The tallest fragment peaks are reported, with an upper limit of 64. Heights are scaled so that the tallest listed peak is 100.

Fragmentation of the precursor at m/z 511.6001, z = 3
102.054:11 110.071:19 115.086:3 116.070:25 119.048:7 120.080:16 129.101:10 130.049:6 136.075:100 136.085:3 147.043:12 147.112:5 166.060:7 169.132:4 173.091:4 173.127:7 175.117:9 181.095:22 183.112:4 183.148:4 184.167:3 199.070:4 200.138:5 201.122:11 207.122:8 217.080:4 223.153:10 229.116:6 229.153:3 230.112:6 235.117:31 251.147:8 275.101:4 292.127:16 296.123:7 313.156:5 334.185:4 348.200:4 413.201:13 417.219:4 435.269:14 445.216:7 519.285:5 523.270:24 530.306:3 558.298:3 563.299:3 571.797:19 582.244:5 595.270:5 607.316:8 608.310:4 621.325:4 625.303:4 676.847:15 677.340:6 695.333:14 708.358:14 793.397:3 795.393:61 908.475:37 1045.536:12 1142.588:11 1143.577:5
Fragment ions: 136.075 = imm Y, 795.393 = y7, 908.475 = y8, 235.117 = int PH, 523.270 = y9 2+, 571.797 = y10 2+, 110.071 = imm H, 120.080 = imm F, 292.127 = b2, 676.847 = y12-NH3 2+, 435.269 = y3, 708.358 = y6, 1045.536 = y9, 201.122 = int IS, 1142.588 = y10, 223.153 = int HI-CO, 175.117 = y1, 251.147 = int HI, 207.122 = int PH-CO, 607.316 = y5, 173.127 = int IS-CO, 229.116 = int DI, 313.156 = b5 2+, 275.101 = b2-NH3, 621.325 = y11 2+, 348.200 = int PHI, 183.112 = int IS-H2O, 625.303 = b5, 334.185 = int VPH
Candidates: {"YQVPHISTGDIFR": "confident, 99%"}
Elemental formula: C70H105N19O20
Monoisotopic mass: 1531.7783 Da
Precursor error: +0.1 ppm
Matched intensity: 67%
Cleavages seen: 9 of 12
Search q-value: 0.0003
Source protein: Adenylate kinase (adk, A0ABX6JBR7)
Protein positions: 24-36
Taxon: Blautia producta
Precursor neutral mass: 1531.778 Da
Order not fixed by the main ion series: Y1-Q2, G9-D10, I11-F12

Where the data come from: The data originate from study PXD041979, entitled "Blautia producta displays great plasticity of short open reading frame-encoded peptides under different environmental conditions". The sample comes from Blautia producta ATCC 27340 = DSM 2950. Sample details: strain: DSM 2950; genome: CP039126; material: cells; time: exponential phase; medium: YCFA; extract: low-molecular-weight fraction, basic depletion (ACN/TEAB). The digest was prepared with trypsin. Peptides were fragmented with HCD.